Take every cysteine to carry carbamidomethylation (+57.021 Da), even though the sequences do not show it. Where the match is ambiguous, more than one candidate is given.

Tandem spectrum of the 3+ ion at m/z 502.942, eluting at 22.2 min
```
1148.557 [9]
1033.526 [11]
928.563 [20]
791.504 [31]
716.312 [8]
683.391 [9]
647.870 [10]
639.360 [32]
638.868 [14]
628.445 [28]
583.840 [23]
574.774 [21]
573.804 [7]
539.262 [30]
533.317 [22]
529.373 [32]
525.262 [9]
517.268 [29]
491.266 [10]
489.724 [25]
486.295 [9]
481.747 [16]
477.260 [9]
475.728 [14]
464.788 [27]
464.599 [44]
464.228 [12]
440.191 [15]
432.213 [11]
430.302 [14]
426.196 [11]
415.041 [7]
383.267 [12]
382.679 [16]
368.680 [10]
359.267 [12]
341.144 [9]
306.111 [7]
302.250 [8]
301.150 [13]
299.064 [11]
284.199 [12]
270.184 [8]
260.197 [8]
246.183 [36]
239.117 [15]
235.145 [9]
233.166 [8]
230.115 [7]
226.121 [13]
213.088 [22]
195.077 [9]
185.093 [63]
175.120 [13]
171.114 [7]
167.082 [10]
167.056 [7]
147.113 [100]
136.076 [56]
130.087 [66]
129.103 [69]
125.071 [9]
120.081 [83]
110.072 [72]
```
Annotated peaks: 110.072 = imm H, 129.103 = y1-H2O, 130.087 = y1-NH3, 136.076 = imm Y, 147.113 = y1, 171.114 = internal VA, 185.093 = a2, 195.077 = b2-H2O, 213.088 = b2, 226.121 = internal PQ, 230.115 = internal QT, 239.117 = internal TH, 246.183 = y2, 270.184 = internal VVA, 284.199 = internal VAL, 341.144 = b3, 359.267 = y3, 383.267 = internal VVAL, 430.302 = y4, 440.191 = b7++, 464.228 = internal PQTH, 464.599 = y12+++, 464.788 = y8++, 489.724 = b8++, 529.373 = y5, 533.317 = y9++, 539.262 = b9++, 574.774 = b10++, 583.840 = y10++, 628.445 = y6, 638.868 = y11-H2O++, 639.360 = y11-NH3++, 647.870 = y11++, 716.312 = b6, 791.504 = y7, 928.563 = y8, 1148.557 = b10
Best match: DPQTHHYVVALVK [0.99]
Explained intensity: 73%
From protein: Serotransferrin (TF, A0A5F5PPA5)
Protein positions: 109-121
Neutral mass: 1505.804 Da

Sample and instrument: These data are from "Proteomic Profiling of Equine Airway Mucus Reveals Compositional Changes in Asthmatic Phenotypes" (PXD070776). Biological source: Equus caballus. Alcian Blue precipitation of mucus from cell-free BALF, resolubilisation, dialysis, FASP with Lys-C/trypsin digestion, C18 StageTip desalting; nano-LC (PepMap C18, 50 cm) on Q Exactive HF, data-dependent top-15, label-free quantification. Recorded for this sample: material: airway mucus from bronchoalveolar lavage fluid; extract: Alcian Blue precipitated mucus pellet, FASP tryptic digest. The sample was digested using trypsin. Acquisition: HCD on Q Exactive HF.